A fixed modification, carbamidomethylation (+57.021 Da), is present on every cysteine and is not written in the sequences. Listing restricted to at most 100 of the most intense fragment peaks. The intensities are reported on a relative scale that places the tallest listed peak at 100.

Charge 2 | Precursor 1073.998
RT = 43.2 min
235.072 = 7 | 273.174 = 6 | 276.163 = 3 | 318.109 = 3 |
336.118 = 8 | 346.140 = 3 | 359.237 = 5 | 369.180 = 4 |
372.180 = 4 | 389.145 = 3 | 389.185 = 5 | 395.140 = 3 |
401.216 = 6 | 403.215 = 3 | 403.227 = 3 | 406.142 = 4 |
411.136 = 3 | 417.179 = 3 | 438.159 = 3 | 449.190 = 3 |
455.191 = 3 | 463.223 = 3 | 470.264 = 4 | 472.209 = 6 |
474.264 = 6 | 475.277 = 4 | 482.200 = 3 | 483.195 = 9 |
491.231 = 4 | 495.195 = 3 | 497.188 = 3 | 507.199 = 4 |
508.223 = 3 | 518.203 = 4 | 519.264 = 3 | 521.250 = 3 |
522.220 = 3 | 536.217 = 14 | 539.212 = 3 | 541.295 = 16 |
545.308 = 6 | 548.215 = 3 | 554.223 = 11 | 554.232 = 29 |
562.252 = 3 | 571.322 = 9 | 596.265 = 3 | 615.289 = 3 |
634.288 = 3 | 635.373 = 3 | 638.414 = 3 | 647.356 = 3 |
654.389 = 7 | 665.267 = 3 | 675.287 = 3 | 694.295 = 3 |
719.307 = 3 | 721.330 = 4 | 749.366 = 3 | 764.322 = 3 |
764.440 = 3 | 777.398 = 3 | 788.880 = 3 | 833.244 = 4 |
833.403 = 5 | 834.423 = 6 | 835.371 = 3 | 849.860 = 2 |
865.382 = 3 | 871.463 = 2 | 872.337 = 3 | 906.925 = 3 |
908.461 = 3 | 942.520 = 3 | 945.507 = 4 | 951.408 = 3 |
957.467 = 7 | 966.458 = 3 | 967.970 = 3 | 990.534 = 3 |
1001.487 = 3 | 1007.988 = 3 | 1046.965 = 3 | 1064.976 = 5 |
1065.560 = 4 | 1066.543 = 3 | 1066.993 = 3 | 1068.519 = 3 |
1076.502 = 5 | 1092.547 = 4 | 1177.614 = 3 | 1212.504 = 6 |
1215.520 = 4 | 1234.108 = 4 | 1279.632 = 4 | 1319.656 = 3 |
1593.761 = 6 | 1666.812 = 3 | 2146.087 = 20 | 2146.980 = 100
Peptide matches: {"SM[Oxidation]TFAPSMDFALGETADAIR": "90%"}
Calculated mass: 2145.9711 Da
Matched intensity: 38%
Backbone bonds with an ion: 8 of 19
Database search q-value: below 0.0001
Annotated peaks: 235.072 b(2); 318.109 b(3)-H2O; 336.118 b(3); 359.237 y(3); 474.264 y(4); 483.195 b(4); 536.217 b(5)-H2O; 545.308 y(5); 554.232 b(5); 788.880 y(15)-NH3^2; 945.507 y(9); 1064.976 parent-H2O^2; 1593.761 y(15); 2146.980 parent
Probably mixed in: LVADAAISFTDNCVVGIEPR, 2+, precursor 1074.04. Ions: 401.216 y(3); 470.264 b(5); 541.295 b(6); 571.322 y(5)

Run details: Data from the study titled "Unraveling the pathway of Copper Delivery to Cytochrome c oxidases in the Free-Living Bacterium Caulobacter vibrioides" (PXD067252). The sample is from Caulobacter vibrioides NA1000. Sample details: strain: NA1000; material: whole cells. The digestion used trypsin. The instrument was timsTOF Pro.